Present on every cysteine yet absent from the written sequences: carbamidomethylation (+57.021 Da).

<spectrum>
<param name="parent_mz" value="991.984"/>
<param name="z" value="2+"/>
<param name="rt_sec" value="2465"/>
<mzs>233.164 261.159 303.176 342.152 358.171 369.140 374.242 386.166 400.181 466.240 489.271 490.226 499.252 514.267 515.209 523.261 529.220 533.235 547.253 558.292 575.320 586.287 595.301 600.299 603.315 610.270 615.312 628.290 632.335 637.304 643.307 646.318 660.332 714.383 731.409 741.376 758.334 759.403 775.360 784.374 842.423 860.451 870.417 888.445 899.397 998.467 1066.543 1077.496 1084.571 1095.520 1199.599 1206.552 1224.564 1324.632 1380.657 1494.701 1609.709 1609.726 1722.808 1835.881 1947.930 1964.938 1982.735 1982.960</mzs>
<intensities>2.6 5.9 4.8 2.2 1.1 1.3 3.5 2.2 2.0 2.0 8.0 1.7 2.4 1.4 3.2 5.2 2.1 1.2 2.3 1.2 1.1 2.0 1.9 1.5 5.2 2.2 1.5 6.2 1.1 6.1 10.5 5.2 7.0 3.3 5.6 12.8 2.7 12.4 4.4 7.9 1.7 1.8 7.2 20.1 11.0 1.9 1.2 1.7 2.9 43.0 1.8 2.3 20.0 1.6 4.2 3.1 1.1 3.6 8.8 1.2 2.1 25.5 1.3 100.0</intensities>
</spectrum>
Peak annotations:
y3	303.176
y4	466.240
y5	523.261
y6	637.304
y7	784.374
y8	899.397
y9	998.467
y10	1095.520
y11	1224.564
y13	1380.657
y14	1494.701
y15	1609.726
y16	1722.808
y17	1835.881
b2	261.159
b3	374.242
b4	489.271
b5	603.315
b6	660.332
b7	759.403
b8	888.445
b10	1084.571
b11	1199.599
y10-H2O	1077.496
y11-H2O	1206.552
b5-NH3	586.287
b6-NH3	643.307
b10-H2O	1066.543
a2	233.164
a5	575.320
a6	632.335
a7	731.409
a8	860.451
precursor	1982.960
DNGV internal	386.166
IDNG internal	400.181
Candidates:
* FLIDNGVEPVDFNGYGAR, probability 0.99
Monoisotopic mass: 1981.9534 Da
Bond coverage: 15 of 17
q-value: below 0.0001
Taxon: Caulobacter vibrioides
Observed mass: 1981.953 Da
Residues whose order the peaks leave open: G16-R18

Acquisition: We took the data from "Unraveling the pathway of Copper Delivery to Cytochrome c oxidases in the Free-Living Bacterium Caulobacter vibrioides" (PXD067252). Organism(s): Caulobacter vibrioides NA1000. The sample: strain: NA1000; material: whole cells. Proteolysis: trypsin. Measured on timsTOF Pro.